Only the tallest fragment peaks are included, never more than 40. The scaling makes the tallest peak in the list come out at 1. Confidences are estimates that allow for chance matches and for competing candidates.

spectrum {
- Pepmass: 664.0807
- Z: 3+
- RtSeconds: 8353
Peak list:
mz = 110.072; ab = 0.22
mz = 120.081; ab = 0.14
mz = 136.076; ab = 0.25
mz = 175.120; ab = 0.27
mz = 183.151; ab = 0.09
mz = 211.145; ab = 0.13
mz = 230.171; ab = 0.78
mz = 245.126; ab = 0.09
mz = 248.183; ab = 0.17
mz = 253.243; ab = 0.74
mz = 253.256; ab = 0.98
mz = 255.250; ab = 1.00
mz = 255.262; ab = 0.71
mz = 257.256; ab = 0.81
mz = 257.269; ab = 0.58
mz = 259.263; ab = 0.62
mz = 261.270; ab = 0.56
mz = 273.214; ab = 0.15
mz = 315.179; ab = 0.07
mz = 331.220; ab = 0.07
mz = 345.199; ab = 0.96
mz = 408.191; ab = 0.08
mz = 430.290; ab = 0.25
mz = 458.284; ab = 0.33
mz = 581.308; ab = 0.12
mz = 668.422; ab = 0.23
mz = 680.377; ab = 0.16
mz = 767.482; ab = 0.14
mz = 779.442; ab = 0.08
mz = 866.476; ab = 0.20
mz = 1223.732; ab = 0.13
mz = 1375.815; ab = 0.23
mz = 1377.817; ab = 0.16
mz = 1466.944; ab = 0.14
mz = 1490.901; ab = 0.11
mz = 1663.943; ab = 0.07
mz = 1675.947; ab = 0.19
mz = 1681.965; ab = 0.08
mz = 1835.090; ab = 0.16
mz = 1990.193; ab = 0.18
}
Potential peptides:
1. [+229.1629]-DIPLVK[+229.1629]SVVGVYSR | confident
Modifications: a TMT 6/10/11-plex tag on the N-terminus and a TMT 6/10/11-plex tag on K6; Elemental formula: C86[13C]8H158N20[15N]2O24; Explained intensity: 34%; Bond coverage: 10 of 13; From protein: Uncharacterized protein (MGAL_10B086024, A0A8B6DCX7); Location: 12-25; Precursor neutral mass: 1989.220 Da
Annotation:
- 136.076: immonium Y
- 175.120: y1
- 230.171: whole tag
- 245.126: y2-NH3
- 345.199: b1
- 408.191: y3-NH3
- 430.290: a2
- 458.284: b2
- 581.308: y5
- 668.422: b4
- 680.377: y6
- 767.482: b5
- 779.442: y7
- 866.476: y8
- 1223.732: y9
- 1466.944: b10

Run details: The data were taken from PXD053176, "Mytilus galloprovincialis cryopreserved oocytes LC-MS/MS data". The sample material stems from Mytilus galloprovincialis. Sample details: material: oocytes; multiplexed conditions: seawater control, DMSO 1.5 M, ethylene glycol 1.5 M, each cryoprotectant with flash freezing or monitored slow freezing; fraction: 8. Digestion was done with trypsin. Data acquired on LTQ Orbitrap Elite.